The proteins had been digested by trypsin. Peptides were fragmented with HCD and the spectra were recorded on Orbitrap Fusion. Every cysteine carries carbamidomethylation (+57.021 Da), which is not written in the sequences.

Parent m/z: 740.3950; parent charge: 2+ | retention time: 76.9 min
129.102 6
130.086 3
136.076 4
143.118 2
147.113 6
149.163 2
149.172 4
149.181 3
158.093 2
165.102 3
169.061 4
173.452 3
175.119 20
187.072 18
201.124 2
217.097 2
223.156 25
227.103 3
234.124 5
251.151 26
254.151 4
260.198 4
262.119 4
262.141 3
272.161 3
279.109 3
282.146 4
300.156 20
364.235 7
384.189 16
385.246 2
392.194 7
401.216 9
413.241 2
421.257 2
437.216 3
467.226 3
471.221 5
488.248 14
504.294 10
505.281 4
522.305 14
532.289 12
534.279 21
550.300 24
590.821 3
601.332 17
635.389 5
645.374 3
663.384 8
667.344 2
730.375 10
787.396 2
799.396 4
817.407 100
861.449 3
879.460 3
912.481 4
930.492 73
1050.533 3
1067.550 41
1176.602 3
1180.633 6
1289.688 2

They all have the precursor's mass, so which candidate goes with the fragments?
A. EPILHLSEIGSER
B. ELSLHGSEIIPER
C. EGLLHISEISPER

It's C: EGLLHISEISPER. The b and y ion matches total 2 for A, 2 for B and 17 for C.

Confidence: 99%
Fragment annotation: y(1)-NH3 158.093, b(2)-H2O 169.061, y(1) 175.119, b(2) 187.072, int(IS) 201.124, int(LH-CO) 223.156, int(PE) 227.103, int(LH) 251.151, a(3) 272.161, b(3)-H2O 282.146, b(3) 300.156, int(LLH) 364.235, y(3)-NH3 384.189, a(4) 385.246, y(3) 401.216, b(4) 413.241, int(GLLH) 421.257, int(HISE) 467.226, y(4)-NH3 471.221, y(4) 488.248, a(5) 522.305, b(5)-H2O 532.289, y(9) 2+ 534.279, b(5) 550.300, y(10) 2+ 590.821, y(5) 601.332, a(6) 635.389, b(6)-H2O 645.374, b(6) 663.384, y(6) 730.375, y(7)-H2O 799.396, y(7) 817.407, b(8)-H2O 861.449, b(8) 879.460, y(8)-H2O 912.481, y(8) 930.492, y(9)-NH3 1050.533, y(9) 1067.550, y(10) 1180.633